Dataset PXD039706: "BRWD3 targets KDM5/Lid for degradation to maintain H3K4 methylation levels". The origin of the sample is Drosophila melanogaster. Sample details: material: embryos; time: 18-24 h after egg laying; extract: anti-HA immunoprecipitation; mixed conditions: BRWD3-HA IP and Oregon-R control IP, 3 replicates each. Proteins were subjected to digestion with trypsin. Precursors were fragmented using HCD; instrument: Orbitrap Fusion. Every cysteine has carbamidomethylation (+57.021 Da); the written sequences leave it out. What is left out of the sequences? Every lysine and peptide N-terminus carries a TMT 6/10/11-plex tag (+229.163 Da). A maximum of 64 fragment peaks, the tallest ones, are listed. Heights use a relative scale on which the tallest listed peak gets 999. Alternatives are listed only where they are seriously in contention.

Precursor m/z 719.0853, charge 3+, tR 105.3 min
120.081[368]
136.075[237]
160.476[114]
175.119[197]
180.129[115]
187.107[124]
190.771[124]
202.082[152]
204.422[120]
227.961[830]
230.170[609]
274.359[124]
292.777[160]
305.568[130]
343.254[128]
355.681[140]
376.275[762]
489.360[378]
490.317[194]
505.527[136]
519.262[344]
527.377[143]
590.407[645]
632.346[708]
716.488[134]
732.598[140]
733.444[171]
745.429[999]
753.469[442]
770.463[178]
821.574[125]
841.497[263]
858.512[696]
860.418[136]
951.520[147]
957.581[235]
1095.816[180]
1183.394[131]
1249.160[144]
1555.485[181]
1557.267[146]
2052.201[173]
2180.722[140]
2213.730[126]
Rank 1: SSDLLLVMSNLYTLK, 0.99
Modified residues: only the fixed ones | Formula: C92[13C]8H169N19[15N]2O28S | Error: -1.6 ppm | Matched intensity: 53% | Neutral mass: 2154.234 Da
Peak identities: b5 = 745.429; y1 = 376.275; b4 = 632.346; b6 = 858.512; y3 = 590.407; tag ion = 230.170; y4 = 753.469; y2 = 489.360; b3 = 519.262; immonium Y = 136.075; b7 = 957.581; int. SN = 202.082; y1-NH3++ = 180.129